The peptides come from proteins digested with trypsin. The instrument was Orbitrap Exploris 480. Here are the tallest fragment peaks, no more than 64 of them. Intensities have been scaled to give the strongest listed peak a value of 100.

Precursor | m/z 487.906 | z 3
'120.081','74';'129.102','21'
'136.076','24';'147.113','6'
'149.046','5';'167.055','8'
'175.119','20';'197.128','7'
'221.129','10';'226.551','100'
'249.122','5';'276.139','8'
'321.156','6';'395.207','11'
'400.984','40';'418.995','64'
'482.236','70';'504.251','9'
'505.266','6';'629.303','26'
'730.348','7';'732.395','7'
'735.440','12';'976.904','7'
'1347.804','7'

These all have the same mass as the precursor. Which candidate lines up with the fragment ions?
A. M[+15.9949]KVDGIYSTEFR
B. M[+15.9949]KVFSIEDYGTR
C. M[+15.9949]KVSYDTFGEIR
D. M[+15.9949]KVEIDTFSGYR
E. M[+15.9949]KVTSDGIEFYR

Option D: M[+15.9949]KVEIDTFSGYR. Compare the matched b and y ions: 2 for A, 2 for B, 2 for C, 7 for D and 2 for E.

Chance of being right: 0.99
Assigned peaks:
ion	m/z
y1	175.119
y3	395.207
y4	482.236
y5	629.303
y6	730.348
b2	276.139
b4	504.251
y2-NH3	321.156
internal TF-CO	221.129
internal TF	249.122
imm(F)	120.081
imm(Y)	136.076